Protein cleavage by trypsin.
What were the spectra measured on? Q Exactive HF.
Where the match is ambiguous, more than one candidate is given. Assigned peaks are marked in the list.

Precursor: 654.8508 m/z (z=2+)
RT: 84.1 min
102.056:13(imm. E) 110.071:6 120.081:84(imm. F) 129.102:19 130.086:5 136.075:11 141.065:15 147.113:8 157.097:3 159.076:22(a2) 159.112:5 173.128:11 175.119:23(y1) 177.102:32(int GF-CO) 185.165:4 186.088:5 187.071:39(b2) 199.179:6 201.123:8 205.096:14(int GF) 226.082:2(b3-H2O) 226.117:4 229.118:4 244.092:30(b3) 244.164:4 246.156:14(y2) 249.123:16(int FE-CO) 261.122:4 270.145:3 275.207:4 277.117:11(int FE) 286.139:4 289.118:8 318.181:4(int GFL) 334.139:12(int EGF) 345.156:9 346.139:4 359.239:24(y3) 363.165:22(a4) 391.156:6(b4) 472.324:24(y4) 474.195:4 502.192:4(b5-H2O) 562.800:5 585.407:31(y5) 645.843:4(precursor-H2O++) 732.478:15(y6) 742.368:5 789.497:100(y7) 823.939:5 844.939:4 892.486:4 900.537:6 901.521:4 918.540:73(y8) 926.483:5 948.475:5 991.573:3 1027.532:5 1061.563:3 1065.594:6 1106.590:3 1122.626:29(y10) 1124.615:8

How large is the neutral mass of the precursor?
(m/z − 1.00728) × 2 = 1307.687 Da.

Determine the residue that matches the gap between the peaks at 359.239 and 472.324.
A difference of 113.085 is observed; it matches leucine or isoleucine (L/I), residue mass 113.084.

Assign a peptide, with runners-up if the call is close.
1. GEGFEGFLILAR: confident, 99%

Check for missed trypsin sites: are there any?
No site was missed.